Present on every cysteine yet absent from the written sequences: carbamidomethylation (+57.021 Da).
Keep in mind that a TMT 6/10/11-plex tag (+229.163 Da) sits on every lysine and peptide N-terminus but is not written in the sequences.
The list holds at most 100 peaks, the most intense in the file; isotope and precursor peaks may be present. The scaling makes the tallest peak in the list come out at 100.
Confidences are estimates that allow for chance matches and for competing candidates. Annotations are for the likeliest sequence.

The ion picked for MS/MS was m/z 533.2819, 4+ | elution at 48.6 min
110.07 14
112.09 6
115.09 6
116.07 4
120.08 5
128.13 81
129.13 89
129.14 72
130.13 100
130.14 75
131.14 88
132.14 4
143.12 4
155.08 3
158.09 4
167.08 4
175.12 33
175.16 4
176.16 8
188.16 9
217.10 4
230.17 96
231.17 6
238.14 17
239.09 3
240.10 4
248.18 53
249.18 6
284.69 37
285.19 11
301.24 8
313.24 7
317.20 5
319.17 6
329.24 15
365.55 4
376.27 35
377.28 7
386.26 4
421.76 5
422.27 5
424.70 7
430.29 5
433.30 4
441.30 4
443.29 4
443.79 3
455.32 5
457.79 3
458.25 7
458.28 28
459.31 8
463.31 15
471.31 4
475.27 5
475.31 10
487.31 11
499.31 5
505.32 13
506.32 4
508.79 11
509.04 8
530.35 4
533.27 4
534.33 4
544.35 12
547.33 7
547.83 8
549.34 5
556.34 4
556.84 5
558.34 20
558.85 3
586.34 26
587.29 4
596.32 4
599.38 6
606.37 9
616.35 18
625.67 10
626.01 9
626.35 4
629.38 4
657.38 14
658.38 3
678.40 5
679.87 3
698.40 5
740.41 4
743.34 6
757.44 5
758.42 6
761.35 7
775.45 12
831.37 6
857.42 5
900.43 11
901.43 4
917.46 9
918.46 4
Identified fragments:
y1 175.12
y4 475.27
y4++ 238.14
b1 329.24
b2 458.28
b3 586.34
b4 657.38
b5 758.42
b6++ 558.34
y1-NH3 158.09
y4-NH3 458.25
y5-NH3 587.29
y8-H3PO4 917.46
b5-H2O 740.41
b6-H2O++ 549.34
a1 301.24
a2 430.29
a4 629.38
precursor-H3PO4++++ 508.79
int. ATK 530.35
immonium R-NH3 112.09
immonium F 120.08
intact tag 230.17
reporter ion 128.13
reporter ion 129.13
reporter ion 129.14
reporter ion 130.13
reporter ion 130.14
reporter ion 131.14
reporter ion M+1 132.14
intact tag M+1 231.17
precursor-H3PO4++++ M+1 509.04
b6++ M+1 558.85
b4 M+1 658.38
y8-H3PO4 M+1 918.46
Putative IDs:
* VEQATKPS[Phospho]FESGRR 99%
Theoretical neutral mass: 2129.1036 Da | Mass error: -2.4 ppm | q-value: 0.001 | Protein match: RNA-binding motif protein, X chromosome (RBMX, P38159) | Taxon: Homo sapiens | Observed mass: 2129.098 Da

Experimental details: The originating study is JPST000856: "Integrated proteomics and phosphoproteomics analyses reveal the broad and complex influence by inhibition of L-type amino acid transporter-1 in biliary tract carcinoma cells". Sample origin: Homo sapiens. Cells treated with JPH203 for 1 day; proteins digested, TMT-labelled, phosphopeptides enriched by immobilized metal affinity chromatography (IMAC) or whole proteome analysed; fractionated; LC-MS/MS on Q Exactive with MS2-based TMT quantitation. Experimental condition: strain: KKU-213; material: biliary tract cancer cells; extract: IMAC phosphopeptide enrichment. Proteins were digested with trypsin. Which instrument? Q Exactive.